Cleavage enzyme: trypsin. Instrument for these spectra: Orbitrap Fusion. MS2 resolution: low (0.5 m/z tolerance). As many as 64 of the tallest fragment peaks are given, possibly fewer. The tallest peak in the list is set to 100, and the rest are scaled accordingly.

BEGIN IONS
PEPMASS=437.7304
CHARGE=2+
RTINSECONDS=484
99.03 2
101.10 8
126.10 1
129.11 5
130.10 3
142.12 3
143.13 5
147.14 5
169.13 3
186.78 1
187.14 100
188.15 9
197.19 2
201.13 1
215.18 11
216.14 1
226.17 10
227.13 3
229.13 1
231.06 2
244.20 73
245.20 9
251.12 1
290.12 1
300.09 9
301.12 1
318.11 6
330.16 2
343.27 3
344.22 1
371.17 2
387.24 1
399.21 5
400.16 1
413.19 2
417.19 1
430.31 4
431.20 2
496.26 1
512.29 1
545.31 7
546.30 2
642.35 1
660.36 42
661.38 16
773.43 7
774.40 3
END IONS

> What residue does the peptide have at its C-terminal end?
Lysine, symbol K.

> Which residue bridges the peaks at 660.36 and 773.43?
For a gap of 113.07, the match is leucine or isoleucine (L/I), with residue mass 113.08.

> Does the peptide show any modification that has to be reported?
No, there is none to report.

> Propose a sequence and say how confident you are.
TLDDSVPK - 0.99

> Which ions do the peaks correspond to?
y1 at 147.14 | y2 at 244.20 | y3 at 343.27 | y4 at 430.31 | y5 at 545.31 | y6 at 660.36 | y7 at 773.43 | b2 at 215.18 | y1-H2O at 129.11 | y2-H2O at 226.17 | a2 at 187.14 | y5 M+1 at 546.30 | y6 M+1 at 661.38 | y7 M+1 at 774.40

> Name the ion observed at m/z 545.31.
It is y5 at m/z 545.31: the last 5 residues (DSVPK), charge 1+.